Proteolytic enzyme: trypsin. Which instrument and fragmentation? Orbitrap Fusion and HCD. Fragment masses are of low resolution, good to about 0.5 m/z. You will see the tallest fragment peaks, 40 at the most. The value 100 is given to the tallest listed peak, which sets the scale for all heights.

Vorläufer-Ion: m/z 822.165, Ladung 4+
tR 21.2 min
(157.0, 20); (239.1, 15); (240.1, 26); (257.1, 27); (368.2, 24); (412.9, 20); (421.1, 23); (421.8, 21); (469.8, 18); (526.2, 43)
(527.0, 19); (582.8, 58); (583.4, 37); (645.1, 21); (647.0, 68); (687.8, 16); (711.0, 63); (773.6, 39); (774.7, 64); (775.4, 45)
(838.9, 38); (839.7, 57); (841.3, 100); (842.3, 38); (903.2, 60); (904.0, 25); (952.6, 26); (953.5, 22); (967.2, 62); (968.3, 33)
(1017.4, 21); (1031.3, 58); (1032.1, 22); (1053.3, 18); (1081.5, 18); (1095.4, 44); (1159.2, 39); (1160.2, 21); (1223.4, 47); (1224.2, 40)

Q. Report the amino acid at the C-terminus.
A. S (serine).

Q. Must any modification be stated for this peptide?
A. No, there is none to report.

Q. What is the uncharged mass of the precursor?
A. Mass (neutral) 3284.631 Da, computed as (m/z − 1.00728) × 4.

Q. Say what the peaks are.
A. y7 (841.3), y7 2+ (421.1), b2 2+ +RR (157.0), b7 2+ (469.8), b8 2+ +L (526.2), b9 2+ +I (582.8), b10 2+ +Q (647.0), b11 2+ +Q (711.0), b13 2+ +QQ (838.9), b14 2+ +Q (903.2), b15 2+ +Q (967.2), b15 3+ (645.1), b16 2+ +Q (1031.3), b16 3+ (687.8), b17 2+ +Q (1095.4), b18 2+ +Q (1159.2), b19 2+ +Q (1223.4), b24 3+ (1017.4), y7 iso1 (842.3)

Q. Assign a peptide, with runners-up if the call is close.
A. RRQQQQLLIQQQQQQQQQQPQQNHMS
Match confidence: firm, 99%

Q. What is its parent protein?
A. Protein lin-7 homolog A (Lin7a, Q8JZS0), residues 208 to 233.

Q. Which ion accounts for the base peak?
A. Peak m/z 841.3 -> y7: the last 7 residues (PQQNHMS), charge 1+.

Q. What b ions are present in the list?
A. b2, b7, b8, b9, b10, b11, b13, b14, b15, b16, b17, b18, b19 and b24.